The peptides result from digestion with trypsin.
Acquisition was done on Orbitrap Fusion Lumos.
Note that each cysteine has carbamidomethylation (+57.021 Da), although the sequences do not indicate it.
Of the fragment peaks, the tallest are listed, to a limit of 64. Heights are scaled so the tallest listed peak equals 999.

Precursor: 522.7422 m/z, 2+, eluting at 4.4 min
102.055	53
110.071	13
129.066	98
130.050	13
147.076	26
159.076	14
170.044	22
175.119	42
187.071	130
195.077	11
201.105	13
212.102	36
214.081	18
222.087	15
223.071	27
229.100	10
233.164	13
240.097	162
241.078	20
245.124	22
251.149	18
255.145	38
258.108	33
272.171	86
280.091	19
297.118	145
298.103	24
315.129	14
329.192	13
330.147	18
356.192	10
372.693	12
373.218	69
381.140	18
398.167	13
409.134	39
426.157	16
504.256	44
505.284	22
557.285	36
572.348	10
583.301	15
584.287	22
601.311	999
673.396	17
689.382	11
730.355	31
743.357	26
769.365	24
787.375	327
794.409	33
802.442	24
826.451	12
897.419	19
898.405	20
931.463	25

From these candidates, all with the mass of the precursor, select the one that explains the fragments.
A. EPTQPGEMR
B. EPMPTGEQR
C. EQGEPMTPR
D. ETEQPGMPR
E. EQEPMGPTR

Chosen: C (EQGEPMTPR).

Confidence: confident
Fragment assignments: 175.119 y1 +R, 272.171 y2 +P, 373.218 y3 +T, 504.256 y4 +M, 601.311 y5 +P, 730.355 y6 +E, 787.375 y7 +G, 258.108 b2 +EQ, 315.129 b3 +G, 255.145 y2-NH3, 356.192 y3-NH3, 583.301 y5-H2O, 584.287 y5-NH3, 769.365 y7-H2O, 897.419 y8-H2O, 898.405 y8-NH3, 240.097 b2-H2O, 241.078 b2-NH3, 297.118 b3-H2O, 298.103 b3-NH3, 426.157 b4-H2O, 102.055 a1, 159.076 int. GE-CO, 187.071 int. GE, 201.105 int. PM-CO, 229.100 int. PM, 330.147 int. PMT